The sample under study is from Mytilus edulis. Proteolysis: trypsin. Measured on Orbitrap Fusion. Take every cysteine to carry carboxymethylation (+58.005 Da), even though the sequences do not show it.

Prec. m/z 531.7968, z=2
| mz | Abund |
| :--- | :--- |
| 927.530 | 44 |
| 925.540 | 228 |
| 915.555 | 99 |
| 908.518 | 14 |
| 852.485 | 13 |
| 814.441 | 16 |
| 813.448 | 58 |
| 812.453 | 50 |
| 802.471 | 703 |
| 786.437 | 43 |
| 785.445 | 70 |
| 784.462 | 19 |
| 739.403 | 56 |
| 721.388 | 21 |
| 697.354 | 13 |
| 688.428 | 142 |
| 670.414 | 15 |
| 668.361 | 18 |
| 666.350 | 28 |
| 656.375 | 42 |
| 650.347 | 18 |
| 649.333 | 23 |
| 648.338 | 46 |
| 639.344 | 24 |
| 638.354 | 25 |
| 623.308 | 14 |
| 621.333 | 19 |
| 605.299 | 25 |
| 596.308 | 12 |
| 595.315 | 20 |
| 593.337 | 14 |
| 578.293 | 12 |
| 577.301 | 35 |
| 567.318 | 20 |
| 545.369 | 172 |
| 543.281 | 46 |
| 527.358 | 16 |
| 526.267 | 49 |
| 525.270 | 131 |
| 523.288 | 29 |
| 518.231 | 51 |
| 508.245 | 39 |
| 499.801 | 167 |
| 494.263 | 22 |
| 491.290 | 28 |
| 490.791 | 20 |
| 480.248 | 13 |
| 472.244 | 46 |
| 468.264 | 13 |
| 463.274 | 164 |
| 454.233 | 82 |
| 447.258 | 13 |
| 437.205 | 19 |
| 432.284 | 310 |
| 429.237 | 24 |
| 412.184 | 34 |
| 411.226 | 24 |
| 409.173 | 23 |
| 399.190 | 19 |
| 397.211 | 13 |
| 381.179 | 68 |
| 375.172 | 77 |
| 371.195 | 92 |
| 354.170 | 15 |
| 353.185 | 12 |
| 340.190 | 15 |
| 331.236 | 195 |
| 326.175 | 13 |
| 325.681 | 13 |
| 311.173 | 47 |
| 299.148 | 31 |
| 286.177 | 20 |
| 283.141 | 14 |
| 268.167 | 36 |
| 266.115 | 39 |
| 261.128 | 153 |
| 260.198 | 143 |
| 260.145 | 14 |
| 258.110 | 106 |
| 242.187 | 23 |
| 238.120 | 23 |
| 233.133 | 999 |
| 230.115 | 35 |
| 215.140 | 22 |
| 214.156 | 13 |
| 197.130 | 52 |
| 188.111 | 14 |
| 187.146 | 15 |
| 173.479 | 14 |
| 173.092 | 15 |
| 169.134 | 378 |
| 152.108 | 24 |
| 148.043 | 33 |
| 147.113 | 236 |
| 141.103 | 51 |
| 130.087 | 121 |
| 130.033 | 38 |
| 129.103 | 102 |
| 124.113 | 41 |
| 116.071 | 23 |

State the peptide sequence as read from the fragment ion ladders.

Precursor neutral mass is 1061.579 Da (m/z 531.7968, charge state 2+).

y ions, from the C-terminus, starting at water plus a proton (19.018):
y1 147.113: +128.095 = K
y2 260.198: +113.085 = L/I
y3 331.236: +71.038 = A
y4 432.284: +101.048 = T
y5 545.369: +113.085 = L/I
y6 688.428: +143.059 = E(+14.02)
y7 802.471: +114.043 = N
y8 915.555: +113.084 = L/I
Interval from the last y ion to the full peptide (MH+): 147.03 = M(+15.99)

b series, read from the N-terminus, beginning at a proton (1.007):
b2 261.128: +260.121 = tentatively L/I + M(+15.99), or P + Y, order unknown
b3 375.172: +114.044 = N
b4 518.231: +143.059 = E(+14.02)

matched_peptide = M(+15.99)INE(+14.02)LTALK; calculated_mass = 1061.579 Da. The steps do not tell L from I, so the letters chosen there are not shown by the ladders.

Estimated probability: 90%
What each peak is: 233.13 a(2); 802.47 y(7); 432.28 y(4); 147.11 y(1); 331.24 y(3); 545.37 y(5); 499.80 precursor-CH4SO^2+; 261.13 b(2); 260.20 y(2); 688.43 y(6); 130.09 y(1)-NH3; 258.11 NE(+14.02) internal; 129.10 y(1)-H2O; 915.56 y(8); 371.20 INE(+14.02) internal; 454.23 b(4)-CH4SO; 375.17 b(3); 785.45 y(7)-NH3; 739.40 b(7)-CH4SO; 197.13 b(2)-CH4SO; 518.23 b(4); 311.17 b(3)-CH4SO; 472.24 NE(+14.02)LT internal; 268.17 LTA-H2O internal; 230.12 NE(+14.02)-CO internal; 523.29 precursor-NH3^2+; 429.24 E(+14.02)LTA internal; 242.19 y(2)-H2O; 215.14 LT internal; 567.32 b(5)-CH4SO; 286.18 LTA internal; 784.46 y(7)-H2O; 668.36 b(6)-CH4SO; 527.36 y(5)-H2O; 173.09 TA internal; 670.41 y(6)-H2O; 187.15 LT-CO internal; 852.49 b(8)-CH4SO; 353.19 INE(+14.02)-H2O internal